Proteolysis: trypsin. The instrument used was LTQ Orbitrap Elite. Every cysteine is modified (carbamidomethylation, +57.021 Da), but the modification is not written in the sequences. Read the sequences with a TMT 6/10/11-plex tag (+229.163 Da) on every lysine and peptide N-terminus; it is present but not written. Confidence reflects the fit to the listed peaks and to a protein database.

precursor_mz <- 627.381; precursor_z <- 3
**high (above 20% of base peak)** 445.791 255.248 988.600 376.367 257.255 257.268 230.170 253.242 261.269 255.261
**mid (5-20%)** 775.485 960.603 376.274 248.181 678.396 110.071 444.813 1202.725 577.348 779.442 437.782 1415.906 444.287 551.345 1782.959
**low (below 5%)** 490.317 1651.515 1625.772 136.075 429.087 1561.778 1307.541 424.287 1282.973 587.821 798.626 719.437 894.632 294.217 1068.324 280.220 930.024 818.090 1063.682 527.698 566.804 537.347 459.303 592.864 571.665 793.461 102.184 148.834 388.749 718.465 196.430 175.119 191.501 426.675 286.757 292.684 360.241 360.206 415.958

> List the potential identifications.
KMGVNLTTSNK 99%

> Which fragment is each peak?
  988.600 b_5
  230.170 tag ion
  775.485 b_3
  960.603 a_5
  376.274 y_1
  678.396 y_4
  1202.725 b_7
  577.348 y_3
  779.442 y_5
  437.782 b_4^2
  551.345 b_6^2
  490.317 y_2
  294.217 b_1^2
  592.864 b_7-H2O^2
  718.465 b_2

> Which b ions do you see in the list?
b1, b2, b3, b4, b5, b6 and b7.

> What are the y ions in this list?
y1, y2, y3, y4 and y5.

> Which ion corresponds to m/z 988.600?
The peak at m/z 988.600 belongs to b_5, i.e. the first 5 residues (KMGVN), charge 1+.

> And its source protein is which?
Pyrroline-5-carboxylate reductase (A0A3Q2DE64), residues 47 to 57.